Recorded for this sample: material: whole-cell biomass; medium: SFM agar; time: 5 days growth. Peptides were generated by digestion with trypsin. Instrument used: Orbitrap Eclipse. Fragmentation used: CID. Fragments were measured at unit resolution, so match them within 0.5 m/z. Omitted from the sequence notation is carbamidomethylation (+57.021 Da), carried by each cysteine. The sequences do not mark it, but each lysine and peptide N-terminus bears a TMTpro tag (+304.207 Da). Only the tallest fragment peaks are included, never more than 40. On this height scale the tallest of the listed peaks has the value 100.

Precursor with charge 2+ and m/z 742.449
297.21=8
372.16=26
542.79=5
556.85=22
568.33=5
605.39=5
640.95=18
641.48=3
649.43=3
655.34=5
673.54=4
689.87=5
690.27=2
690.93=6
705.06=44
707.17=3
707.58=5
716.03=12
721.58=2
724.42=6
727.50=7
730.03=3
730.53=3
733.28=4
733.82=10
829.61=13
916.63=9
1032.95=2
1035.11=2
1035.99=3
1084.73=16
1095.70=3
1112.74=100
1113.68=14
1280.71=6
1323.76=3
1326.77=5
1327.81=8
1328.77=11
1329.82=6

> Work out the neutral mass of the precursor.
Mass (neutral) 1482.883 Da, computed as (m/z − 1.00728) × 2.

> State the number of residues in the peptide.
Its length is 12 residues.

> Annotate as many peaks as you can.
m/z 372.16: y4
m/z 568.33: y6
m/z 655.34: y7
m/z 673.54: b3
m/z 730.53: b4
m/z 829.61: b5
m/z 916.63: b6
m/z 1112.74: b8
m/z 556.85: b8²⁺
m/z 605.39: b9²⁺
m/z 1280.71: b10
m/z 640.95: b10²⁺
m/z 705.06: b11²⁺
m/z 1095.70: b8-NH3
m/z 1084.73: a8
m/z 1113.68: b8 isotope

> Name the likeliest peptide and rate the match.
RLVGVSPVPAQG
ID confidence: very high, 99%